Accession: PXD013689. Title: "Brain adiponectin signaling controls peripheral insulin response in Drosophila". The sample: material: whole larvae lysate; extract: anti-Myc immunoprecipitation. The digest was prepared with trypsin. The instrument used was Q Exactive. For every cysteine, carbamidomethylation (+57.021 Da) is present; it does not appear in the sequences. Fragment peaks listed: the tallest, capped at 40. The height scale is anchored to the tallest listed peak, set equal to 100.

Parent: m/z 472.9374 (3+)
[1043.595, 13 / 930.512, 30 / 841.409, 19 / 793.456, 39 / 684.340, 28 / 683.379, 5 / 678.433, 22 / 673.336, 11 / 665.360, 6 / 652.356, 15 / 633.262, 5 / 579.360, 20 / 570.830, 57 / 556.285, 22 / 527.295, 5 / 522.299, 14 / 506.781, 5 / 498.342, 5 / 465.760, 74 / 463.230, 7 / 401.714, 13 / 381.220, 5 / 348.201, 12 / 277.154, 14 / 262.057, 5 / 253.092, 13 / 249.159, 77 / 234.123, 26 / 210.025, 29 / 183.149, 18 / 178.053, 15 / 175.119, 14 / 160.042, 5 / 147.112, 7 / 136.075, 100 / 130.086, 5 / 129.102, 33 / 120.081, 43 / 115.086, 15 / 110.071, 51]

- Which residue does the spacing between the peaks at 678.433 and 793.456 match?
  The separation is 115.023, consistent with aspartate (D) at residue mass 115.027.

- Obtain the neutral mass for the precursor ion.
  1415.790 Da, the result of (m/z minus 1.00728) times 3.

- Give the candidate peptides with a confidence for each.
  IYPLHDVYIRK - 99%

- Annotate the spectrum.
  147.112  y1
579.360  y4
678.433  y5
793.456  y6
930.512  y7
465.760  y7++
1043.595  y8
522.299  y8++
570.830  y9++
652.356  y10++
277.154  b2
129.102  y1-H2O
130.086  y1-NH3
249.159  a2
253.092  int(HD)
348.201  int(PLH)
463.230  int(PLHD)
110.071  imm(H)
136.075  imm(Y)

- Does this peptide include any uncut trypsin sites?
  1 (after R10).